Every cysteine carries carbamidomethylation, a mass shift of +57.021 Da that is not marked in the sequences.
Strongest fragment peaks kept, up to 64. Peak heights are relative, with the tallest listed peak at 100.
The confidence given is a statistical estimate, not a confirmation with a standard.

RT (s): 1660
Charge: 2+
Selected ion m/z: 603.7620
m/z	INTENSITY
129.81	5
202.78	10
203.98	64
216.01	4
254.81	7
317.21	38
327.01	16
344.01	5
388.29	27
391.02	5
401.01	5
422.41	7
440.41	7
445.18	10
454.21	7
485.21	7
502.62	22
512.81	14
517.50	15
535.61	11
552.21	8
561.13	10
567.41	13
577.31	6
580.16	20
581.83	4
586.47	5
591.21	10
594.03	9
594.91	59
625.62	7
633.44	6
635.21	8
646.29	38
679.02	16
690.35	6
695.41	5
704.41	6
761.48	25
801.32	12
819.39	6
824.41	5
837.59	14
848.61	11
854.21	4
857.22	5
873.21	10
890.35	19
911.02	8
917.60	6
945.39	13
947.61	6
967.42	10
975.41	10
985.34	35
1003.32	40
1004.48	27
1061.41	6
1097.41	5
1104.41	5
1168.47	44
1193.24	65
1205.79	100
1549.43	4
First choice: SDDQDEEAIGK
Assignment confidence: near certain
Chemical formula: C47H75N13O24
Error: +3.9 ppm
Explained intensity: 44%
Cleavages seen: 8 of 10
Observed mass: 1205.509 Da
Residues whose order the peaks leave open: S1-D2, G10-K11
Ion assignments: y2 = 203.98; y3 = 317.21; y4 = 388.29; y8^2 = 445.18; y9^2 = 502.62; y5 = 517.50; b5 = 561.13; precursor-H2O^2 = 594.91; y6 = 646.29; b6 = 690.35; y7 = 761.48; b7-H2O = 801.32; b7 = 819.39; b8-NH3 = 873.21; b8 = 890.35; a9 = 975.41; b9-H2O = 985.34; b9 = 1003.32

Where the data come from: Taxonomy: Desulfonema magnum str. Montpellier. Cell pellets lysed in urea/thiourea buffer, reduced, alkylated, in-solution trypsin digest (1 µg); nanoLC trap-column with 25 cm C18 column, 240 min gradient; captive spray ESI, amaZon speed ETD ion trap, positive mode, top-20 MS/MS. The sample: material: cells; medium: propionate; extract: whole-cell lysate, in-solution tryptic digest (shotgun). Digested with trypsin. Instrument for these spectra: Bruker Daltonics amaZon series. The fragment scans are low resolution (about ±0.5 m/z).